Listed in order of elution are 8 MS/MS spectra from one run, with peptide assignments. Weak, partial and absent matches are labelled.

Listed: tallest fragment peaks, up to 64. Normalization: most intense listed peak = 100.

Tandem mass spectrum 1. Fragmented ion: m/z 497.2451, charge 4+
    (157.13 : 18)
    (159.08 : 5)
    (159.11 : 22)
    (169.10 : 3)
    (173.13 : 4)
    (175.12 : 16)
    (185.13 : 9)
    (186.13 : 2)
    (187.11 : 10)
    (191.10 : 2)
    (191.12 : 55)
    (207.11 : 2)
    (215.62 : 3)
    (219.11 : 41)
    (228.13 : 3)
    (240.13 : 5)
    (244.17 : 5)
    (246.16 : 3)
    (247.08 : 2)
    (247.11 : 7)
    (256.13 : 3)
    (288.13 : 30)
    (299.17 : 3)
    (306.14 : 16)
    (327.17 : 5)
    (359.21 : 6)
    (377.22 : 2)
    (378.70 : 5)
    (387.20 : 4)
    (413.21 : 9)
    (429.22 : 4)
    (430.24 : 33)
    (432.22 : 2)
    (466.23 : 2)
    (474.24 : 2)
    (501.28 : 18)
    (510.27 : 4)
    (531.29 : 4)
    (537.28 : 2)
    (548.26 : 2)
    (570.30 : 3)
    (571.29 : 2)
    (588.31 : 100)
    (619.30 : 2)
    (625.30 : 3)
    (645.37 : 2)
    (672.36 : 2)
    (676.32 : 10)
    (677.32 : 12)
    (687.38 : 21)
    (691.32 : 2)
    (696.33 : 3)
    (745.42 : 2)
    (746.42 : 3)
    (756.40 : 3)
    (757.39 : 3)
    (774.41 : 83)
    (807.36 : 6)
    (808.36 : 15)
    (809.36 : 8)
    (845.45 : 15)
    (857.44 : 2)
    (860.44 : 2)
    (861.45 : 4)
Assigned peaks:
* 157.13 = a2
* 175.12 = y1
* 185.13 = b2
* 246.16 = y2
* 429.22 = b9^2
* 510.27 = y4
* 625.30 = y5
* 672.36 = b7
* 696.33 = y6
* 807.36 = y7-NH3
* 857.44 = b9
Suggested sequence: AIHHAAAQGFSAQADTYAR
Assignment confidence: 0.90
Alternatives: none in contention

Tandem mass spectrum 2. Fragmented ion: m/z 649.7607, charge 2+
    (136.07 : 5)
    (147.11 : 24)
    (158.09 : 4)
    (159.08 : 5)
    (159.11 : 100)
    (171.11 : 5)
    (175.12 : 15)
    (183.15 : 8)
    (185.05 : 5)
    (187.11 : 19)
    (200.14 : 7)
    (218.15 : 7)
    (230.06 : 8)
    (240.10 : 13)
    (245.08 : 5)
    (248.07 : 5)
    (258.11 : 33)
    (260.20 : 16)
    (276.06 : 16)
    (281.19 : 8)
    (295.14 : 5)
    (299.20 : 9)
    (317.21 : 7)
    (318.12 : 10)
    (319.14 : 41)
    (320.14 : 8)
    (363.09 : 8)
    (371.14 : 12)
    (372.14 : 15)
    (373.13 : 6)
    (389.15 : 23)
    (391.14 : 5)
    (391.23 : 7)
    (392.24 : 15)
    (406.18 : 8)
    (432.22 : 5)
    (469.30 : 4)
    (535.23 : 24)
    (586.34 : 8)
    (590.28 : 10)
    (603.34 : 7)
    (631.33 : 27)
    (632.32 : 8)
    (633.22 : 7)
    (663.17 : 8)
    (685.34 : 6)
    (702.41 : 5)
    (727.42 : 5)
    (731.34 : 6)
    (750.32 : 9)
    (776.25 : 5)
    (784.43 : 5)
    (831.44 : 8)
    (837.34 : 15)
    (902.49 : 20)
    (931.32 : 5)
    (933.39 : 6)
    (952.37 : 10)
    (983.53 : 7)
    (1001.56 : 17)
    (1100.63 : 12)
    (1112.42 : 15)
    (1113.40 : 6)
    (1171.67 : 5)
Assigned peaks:
* 136.07 = imm Y
* 159.11 = a2
* 187.11 = b2
* 319.14 = y2
* 363.09 = C[+57.0215]DS internal
* 432.22 = y3
* 590.28 = y5
* 750.32 = y6
* 837.34 = y7
* 952.37 = y8
* 1112.42 = y9
Suggested sequence: SVC[+57.0215]DSC[+57.0215]GTIHY
Assignment confidence: 0.99
Alternatives: none in contention

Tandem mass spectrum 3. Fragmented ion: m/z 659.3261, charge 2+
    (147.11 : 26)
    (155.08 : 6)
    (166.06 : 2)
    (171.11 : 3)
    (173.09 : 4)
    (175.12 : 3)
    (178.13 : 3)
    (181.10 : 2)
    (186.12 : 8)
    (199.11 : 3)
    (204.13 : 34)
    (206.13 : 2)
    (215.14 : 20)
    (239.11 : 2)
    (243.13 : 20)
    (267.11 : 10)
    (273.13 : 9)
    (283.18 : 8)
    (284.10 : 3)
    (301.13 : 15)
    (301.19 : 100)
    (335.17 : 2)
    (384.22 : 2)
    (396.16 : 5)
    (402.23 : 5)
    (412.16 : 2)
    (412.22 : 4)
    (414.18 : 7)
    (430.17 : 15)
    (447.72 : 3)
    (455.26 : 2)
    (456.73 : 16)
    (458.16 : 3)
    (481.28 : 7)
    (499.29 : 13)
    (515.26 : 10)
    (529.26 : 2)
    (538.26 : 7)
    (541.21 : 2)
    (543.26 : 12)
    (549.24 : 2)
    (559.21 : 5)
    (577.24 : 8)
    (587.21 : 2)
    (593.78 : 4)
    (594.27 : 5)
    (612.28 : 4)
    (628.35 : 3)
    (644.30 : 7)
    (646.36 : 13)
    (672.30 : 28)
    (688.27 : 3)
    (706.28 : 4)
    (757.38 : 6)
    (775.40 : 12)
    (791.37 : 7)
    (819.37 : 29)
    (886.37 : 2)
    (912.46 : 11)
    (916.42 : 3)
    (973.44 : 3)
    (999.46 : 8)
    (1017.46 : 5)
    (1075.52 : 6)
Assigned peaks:
* 147.11 = y1
* 155.08 = PG internal
* 171.11 = PT-CO internal
* 181.10 = PT-H2O internal
* 186.12 = y2-H2O
* 199.11 = PT internal
* 204.13 = y2
* 215.14 = a2
* 239.11 = HE-CO internal
* 243.13 = b2
* 267.11 = HE internal
* 273.13 = YH-CO internal
* 283.18 = y3-H2O
* 301.13 = YH internal
* 301.19 = y3
* 384.22 = y4-H2O
* 396.16 = HEF-H2O internal
* 402.23 = y4
* 412.16 = EYH-H2O internal
* 414.18 = HEF internal
* 430.17 = EYH internal
* 447.72 = y8-H2O^2
* 456.73 = y8^2
* 481.28 = y5-H2O
* 499.29 = y5
* 515.26 = a4
* 529.26 = y9-H2O^2
* 538.26 = y9^2
* 543.26 = b4
* 559.21 = EYHE internal
* 577.24 = YHEF internal
* 593.78 = y10-H2O^2
* 594.27 = y10-NH3^2
* 644.30 = a5
* 646.36 = y6
* 672.30 = b5
* 757.38 = y7-H2O
* 775.40 = y7
* 791.37 = a6
* 819.37 = b6
* 912.46 = y8
* 916.42 = b7
* 999.46 = b8-H2O
* 1017.46 = b8
* 1075.52 = y9
Suggested sequence: LEYHEFPTPGK
Assignment confidence: 0.99
Alternatives: none in contention

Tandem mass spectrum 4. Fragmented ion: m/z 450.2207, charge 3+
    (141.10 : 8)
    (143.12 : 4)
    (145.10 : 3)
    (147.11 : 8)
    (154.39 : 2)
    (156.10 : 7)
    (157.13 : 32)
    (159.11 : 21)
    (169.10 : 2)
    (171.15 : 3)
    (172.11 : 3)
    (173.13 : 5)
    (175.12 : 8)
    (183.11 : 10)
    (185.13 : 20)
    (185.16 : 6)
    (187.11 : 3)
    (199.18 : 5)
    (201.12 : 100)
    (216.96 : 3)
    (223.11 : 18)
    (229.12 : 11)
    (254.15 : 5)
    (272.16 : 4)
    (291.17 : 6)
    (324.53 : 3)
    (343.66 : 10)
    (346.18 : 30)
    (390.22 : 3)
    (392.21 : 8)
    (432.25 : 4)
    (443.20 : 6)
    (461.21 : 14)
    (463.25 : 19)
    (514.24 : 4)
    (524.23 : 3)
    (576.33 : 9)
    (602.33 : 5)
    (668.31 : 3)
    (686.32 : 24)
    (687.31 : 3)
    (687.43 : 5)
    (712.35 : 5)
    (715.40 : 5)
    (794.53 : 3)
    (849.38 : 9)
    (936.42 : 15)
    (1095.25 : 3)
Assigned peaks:
* 157.13 = IA-CO internal
* 175.12 = y1
* 185.13 = IA internal
* 201.12 = a2
* 229.12 = b2
* 272.16 = a3
* 343.66 = y8^2
* 346.18 = y4
* 443.20 = y5
* 514.24 = y6
* 668.31 = y8-H2O
* 686.32 = y8
* 849.38 = y9
* 936.42 = y10
Suggested sequence: DIALSYATAN[-17.0265]GGGR
Assignment confidence: 0.75
Alternatives: none in contention

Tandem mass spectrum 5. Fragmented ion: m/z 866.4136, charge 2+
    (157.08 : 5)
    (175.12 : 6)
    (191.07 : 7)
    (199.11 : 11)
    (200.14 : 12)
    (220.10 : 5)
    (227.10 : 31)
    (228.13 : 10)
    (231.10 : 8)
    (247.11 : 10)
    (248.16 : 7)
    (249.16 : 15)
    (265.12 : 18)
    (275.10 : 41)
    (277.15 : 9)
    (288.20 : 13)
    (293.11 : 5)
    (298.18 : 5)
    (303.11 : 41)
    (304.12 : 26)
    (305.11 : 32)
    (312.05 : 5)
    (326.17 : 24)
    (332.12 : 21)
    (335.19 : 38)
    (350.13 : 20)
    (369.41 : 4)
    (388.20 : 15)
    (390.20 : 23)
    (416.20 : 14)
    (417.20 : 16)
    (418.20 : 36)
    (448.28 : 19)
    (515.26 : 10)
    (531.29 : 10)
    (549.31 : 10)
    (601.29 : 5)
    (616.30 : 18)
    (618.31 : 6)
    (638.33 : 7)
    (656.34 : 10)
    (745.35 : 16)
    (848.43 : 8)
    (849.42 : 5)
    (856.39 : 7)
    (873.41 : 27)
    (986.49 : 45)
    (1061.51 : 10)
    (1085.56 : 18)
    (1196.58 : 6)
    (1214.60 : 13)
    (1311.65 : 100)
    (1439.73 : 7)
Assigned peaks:
* 199.11 = PE-CO internal
* 227.10 = PE internal
* 231.10 = y2
* 265.12 = a2
* 275.10 = b2-H2O
* 293.11 = b2
* 326.17 = PEV internal
* 332.12 = b3-H2O
* 350.13 = b3
* 515.26 = y4
* 616.30 = y5
* 656.34 = y11^2
* 745.35 = y6
* 856.39 = y7-NH3
* 873.41 = y7
* 986.49 = y8
* 1085.56 = y9
* 1196.58 = y10-H2O
* 1214.60 = y10
* 1311.65 = y11
* 1439.73 = y13
Suggested sequence: EYGAPEVLQETQRPD
Assignment confidence: 0.99
Alternatives: none in contention

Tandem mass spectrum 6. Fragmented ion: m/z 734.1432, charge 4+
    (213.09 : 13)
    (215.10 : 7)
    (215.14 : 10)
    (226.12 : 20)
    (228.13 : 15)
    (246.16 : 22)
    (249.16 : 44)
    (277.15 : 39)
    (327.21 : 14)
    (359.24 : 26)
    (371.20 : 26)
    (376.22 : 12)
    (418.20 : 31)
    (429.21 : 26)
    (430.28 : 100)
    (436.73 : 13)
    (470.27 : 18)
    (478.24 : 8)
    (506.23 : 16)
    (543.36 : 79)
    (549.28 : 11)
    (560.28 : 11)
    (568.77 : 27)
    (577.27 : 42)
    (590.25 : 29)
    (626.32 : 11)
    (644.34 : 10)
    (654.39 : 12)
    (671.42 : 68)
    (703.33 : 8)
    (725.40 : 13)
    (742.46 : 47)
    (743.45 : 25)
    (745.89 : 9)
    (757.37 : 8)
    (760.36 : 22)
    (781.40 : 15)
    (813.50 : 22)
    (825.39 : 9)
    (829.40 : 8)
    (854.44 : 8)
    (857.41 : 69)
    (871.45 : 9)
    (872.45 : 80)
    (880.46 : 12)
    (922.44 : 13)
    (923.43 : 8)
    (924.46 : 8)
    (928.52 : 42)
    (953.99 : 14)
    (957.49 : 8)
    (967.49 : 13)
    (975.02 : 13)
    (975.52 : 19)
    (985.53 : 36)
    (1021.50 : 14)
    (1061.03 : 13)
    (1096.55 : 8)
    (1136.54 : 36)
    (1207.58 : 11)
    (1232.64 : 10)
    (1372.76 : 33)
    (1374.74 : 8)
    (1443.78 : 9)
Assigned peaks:
* 213.09 = PD internal
* 215.10 = DV internal
* 226.12 = b2-NH3
* 228.13 = QV internal
* 246.16 = y2
* 359.24 = y3
* 371.20 = b3
* 430.28 = y4
* 436.73 = b8^2
* 470.27 = b4
* 543.36 = y5
* 577.27 = PDVGHA internal
* 626.32 = b6-H2O
* 644.34 = b6
* 654.39 = y6-NH3
* 671.42 = y6
* 725.40 = b7-H2O
* 742.46 = y7
* 745.89 = b14^2
* 781.40 = b15^2
* 813.50 = y8
* 854.44 = b8-H2O
* 871.45 = b17-H2O^2
* 872.45 = b8
* 880.46 = b17^2
* 928.52 = y9
* 953.99 = b18^2
* 975.02 = y19^2
* 975.52 = y19^2 13C
* 985.53 = b9
* 1061.03 = b20^2
* 1096.55 = b21^2
* 1232.64 = y24^2
* 1372.76 = y13
* 1443.78 = y14
Suggested sequence: GK[+57.0215]QVSSVEIPDVGHAPTFVDAAQIAIAR
Assignment confidence: 0.60
Alternatives: [+57.0215]-GKQVSSVEIPDVGHAPTFVDAAQIAIAR (0.10)
Same sequence; the site is what is uncertain.

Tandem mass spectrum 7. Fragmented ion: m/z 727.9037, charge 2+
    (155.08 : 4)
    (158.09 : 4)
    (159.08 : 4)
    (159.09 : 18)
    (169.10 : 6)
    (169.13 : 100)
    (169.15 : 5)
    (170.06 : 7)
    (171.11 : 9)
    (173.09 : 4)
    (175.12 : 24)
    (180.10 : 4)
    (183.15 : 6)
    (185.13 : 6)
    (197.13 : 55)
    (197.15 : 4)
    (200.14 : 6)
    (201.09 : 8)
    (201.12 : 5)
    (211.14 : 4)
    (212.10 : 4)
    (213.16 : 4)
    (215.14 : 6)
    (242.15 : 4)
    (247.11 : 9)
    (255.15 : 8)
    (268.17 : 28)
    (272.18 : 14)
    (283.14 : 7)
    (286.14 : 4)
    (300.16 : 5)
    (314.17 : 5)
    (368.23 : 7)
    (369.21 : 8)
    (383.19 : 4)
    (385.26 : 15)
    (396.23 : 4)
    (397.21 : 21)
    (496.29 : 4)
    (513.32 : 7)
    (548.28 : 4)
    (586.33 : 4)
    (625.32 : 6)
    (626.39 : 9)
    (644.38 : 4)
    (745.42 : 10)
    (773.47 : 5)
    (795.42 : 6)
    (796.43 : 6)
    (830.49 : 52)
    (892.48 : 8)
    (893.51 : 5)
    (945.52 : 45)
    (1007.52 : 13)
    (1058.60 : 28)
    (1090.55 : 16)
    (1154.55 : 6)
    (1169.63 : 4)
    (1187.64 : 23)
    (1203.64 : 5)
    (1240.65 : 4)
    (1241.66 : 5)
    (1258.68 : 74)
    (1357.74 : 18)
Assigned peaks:
* 158.09 = y1-NH3
* 169.13 = a2
* 171.11 = VA internal
* 173.09 = AE-CO internal
* 175.12 = y1
* 183.15 = PL-CO internal
* 197.13 = b2
* 201.09 = AE internal
* 211.14 = PL internal
* 242.15 = LQ internal
* 268.17 = b3
* 286.14 = LDG internal
* 314.17 = AEL internal
* 368.23 = y3-NH3
* 369.21 = a4
* 385.26 = y3
* 397.21 = b4
* 496.29 = y4-NH3
* 513.32 = y4
* 625.32 = b6
* 626.39 = y5
* 773.47 = y6
* 830.49 = y7
* 945.52 = y8
* 1058.60 = y9
* 1169.63 = y10-H2O
* 1187.64 = y10
* 1241.66 = y11-NH3
* 1258.68 = y11
* 1357.74 = y12
Suggested sequence: PVAELDGFLQPLR
Assignment confidence: 0.99
Alternatives: none in contention

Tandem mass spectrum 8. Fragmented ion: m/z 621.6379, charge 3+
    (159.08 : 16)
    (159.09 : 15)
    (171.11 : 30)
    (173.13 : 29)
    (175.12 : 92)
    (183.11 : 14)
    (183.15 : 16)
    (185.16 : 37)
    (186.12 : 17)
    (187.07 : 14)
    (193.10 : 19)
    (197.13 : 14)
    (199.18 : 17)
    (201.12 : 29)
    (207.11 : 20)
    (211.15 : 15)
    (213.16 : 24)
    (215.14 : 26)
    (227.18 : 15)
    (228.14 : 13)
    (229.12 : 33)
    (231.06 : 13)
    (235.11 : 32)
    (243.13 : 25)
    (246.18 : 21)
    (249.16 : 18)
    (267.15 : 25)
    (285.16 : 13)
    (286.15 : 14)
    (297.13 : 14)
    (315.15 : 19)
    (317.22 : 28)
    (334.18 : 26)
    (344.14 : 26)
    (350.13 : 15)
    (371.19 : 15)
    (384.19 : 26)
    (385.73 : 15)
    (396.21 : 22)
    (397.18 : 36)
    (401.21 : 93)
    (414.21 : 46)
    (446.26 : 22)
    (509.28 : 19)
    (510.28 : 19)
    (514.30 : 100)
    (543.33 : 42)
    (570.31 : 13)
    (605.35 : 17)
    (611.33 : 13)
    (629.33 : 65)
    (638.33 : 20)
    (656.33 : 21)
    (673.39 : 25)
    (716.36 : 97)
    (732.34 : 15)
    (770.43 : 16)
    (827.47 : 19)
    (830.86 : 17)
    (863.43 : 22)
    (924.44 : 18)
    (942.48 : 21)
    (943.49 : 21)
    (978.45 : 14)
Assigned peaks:
* 159.09 = imm W
* 175.12 = y1
* 183.15 = LP-CO internal
* 185.16 = VL-CO internal
* 201.12 = LD-CO internal
* 207.11 = FS-CO internal
* 211.15 = LP internal
* 213.16 = VL internal
* 215.14 = LE-CO internal
* 229.12 = LD internal
* 231.06 = DD internal
* 235.11 = FS internal
* 243.13 = LE internal
* 297.13 = b2-H2O
* 315.15 = b2
* 344.14 = LDD internal
* 350.13 = DFS internal
* 384.19 = y3-NH3
* 396.21 = b3-H2O
* 401.21 = y3
* 414.21 = b3
* 509.28 = b4-H2O
* 510.28 = b4-NH3
* 514.30 = y4
* 629.33 = y5
* 638.33 = b5-H2O
* 716.36 = y6
* 863.43 = y7
* 978.45 = y8
Suggested sequence: QWVLELDDFSDLPER isolated at M+1
Assignment confidence: 0.99
Alternatives: none in contention

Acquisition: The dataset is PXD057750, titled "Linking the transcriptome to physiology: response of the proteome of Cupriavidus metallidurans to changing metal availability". organism=Cupriavidus metallidurans CH34. Recorded for this sample: medium: Tris-buffered mineral salt medium with sodium gluconate. Digest: trypsin. Spectra were acquired by HCD fragmentation; the instrument was Orbitrap Exploris 480.